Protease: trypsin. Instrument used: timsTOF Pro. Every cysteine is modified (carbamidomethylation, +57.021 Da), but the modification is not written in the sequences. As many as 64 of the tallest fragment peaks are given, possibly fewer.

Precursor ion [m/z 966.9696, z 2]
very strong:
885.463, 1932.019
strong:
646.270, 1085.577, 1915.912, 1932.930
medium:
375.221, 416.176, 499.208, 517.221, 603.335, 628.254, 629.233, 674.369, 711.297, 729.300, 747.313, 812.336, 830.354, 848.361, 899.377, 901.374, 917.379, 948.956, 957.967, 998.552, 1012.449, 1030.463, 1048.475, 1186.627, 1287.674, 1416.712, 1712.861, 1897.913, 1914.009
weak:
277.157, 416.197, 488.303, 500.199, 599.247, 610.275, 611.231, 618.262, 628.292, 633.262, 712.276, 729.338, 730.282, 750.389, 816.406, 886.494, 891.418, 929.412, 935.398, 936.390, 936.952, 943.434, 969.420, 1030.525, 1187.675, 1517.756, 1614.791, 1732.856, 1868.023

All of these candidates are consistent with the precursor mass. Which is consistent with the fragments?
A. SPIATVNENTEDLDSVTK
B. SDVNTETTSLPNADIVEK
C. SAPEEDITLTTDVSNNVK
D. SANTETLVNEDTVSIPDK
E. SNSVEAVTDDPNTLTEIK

SDVNTETTSLPNADIVEK, option B. The number of matched b and y ions is 0 for A, 19 for B, 1 for C, 1 for D and 3 for E.

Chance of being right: 0.99
What each peak is: 375.22 is y3+, 488.30 is y4+, 603.34 is y5+, 674.37 is y6+, 885.46 is y8+, 998.55 is y9+, 1085.58 is y10+, 1186.63 is y11+, 1287.67 is y12+, 1416.71 is y13+, 1517.76 is y14+, 816.41 is y15++, 416.18 is b4+, 517.22 is b5+, 646.27 is b6+, 747.31 is b7+, 848.36 is b8+, 935.40 is b9+, 1048.48 is b10+, 750.39 is y14-H2O++, 1614.79 is y15-NH3+, 1712.86 is y16-H2O+, 499.21 is b5-H2O+, 500.20 is b5-NH3+, 628.25 is b6-H2O+, 629.23 is b6-NH3+, 729.30 is b7-H2O+, 730.28 is b7-NH3+, 830.35 is b8-H2O+, 917.38 is b9-H2O+, 1030.46 is b10-H2O+, 957.97 is precursor-H2O++, 1932.93 is precursor+